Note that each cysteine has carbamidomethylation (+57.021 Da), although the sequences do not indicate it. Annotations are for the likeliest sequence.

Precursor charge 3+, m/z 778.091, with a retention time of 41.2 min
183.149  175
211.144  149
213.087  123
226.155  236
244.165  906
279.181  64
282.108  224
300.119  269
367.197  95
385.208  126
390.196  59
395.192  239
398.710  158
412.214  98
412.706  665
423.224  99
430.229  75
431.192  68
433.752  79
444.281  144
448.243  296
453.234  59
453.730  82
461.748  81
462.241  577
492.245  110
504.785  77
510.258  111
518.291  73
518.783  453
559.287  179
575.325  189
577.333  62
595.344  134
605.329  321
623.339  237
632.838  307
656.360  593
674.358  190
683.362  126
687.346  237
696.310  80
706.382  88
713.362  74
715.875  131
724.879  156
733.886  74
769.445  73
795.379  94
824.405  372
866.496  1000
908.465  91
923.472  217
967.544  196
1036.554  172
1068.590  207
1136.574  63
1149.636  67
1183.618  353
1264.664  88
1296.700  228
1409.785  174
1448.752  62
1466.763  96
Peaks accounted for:
- y2 +PK, 244.165
- y4 +SI, 444.281
- y6 +PD, 656.360
- y7 +L, 769.445
- y8 +P, 866.496
- y8 2+, 433.752
- y9 +T, 967.544
- y10 +T, 1068.590
- y11 +D, 1183.618
- y12 +L, 1296.700
- y13 +L, 1409.785
- b2 +KP, 226.155
- b5 +AFN(deam), 559.287
- b6 +Q, 687.346
- b7 +H, 824.405
- b7 2+, 412.706
- b8 +V, 923.472
- b8 2+, 462.241
- b9 +L, 1036.554
- b9 2+, 518.783
- b10 +L, 1149.636
- b10 2+, 575.325
- b11 +D, 1264.664
- b11 2+, 632.838
- b12 2+ +T, 683.362
- b13 +T, 1466.763
- b13 2+, 733.886
- b3-H2O, 279.181
- b8-H2O 2+, 453.234
- b8-NH3 2+, 453.730
- b12-H2O 2+, 674.358
- b13-H2O, 1448.752
- b13-H2O 2+, 724.879
- int PL-CO, 183.149
- int PL, 211.144
- int PD, 213.087
- int PDS-H2O, 282.108
- int PDS, 300.119
- int PLPD, 423.224
- int PAFN(deam), 431.192
- int PLPDS, 510.258
- int PLPDSI, 623.339
- int PAFN(deam)QH, 696.310
Hits:
#1 KPAFN(deam)QHVLLDTTPLPDSIPK (prob. 95%)
Elemental formula: C107H170N26O32
Explained intensity: 80%
Bond coverage: 14 of 20
Protein's organism: Chaetomium thermophilum
Precursor neutral mass: 2331.251 Da
Stretches of unproven order: K1-P2, A3-N5, P16-D17, S18-I19, P20-K21

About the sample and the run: Species: Thermochaetoides thermophila. The sample: material: purified mitochondrial complex I. Protease used: trypsin. Peptides were fragmented with HCD and the spectra were recorded on Orbitrap Fusion Lumos.